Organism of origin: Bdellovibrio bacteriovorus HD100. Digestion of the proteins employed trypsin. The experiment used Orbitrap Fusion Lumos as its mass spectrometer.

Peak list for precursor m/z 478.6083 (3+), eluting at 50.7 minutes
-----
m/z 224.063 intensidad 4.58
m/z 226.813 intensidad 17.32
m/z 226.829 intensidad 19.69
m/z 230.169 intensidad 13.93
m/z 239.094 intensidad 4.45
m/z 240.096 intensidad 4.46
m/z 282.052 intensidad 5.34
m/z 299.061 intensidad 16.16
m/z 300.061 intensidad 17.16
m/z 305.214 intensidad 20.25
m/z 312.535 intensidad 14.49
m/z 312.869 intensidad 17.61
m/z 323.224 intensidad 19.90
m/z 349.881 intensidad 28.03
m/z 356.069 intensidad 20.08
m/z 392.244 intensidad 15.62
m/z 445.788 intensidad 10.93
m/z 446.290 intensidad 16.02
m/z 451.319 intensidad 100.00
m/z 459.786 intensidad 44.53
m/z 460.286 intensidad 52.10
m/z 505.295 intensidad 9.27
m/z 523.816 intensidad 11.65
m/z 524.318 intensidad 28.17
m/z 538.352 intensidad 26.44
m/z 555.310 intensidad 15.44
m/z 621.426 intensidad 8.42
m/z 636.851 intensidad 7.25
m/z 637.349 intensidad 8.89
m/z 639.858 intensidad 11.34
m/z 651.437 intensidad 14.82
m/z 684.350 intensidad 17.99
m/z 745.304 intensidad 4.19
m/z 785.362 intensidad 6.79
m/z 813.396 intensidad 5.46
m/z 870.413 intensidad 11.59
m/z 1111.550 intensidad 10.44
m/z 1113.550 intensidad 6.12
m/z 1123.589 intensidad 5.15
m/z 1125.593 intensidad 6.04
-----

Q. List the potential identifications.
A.
1) (tmtpro)-SYEEGLK(tmtpro) (0.99)

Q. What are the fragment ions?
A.
- 451.319: y1
- 621.426: y3
- 392.244: b1
- 555.310: b2
- 684.350: b3
- 813.396: b4
- 870.413: b5
- 305.214: tag ion

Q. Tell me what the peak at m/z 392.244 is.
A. At m/z 392.244: b1, corresponding to the first residue (S), charge 1+.

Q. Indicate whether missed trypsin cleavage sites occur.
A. None present.

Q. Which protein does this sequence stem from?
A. YusX protein (yusX, Q6MHE7), residues 325 to 331.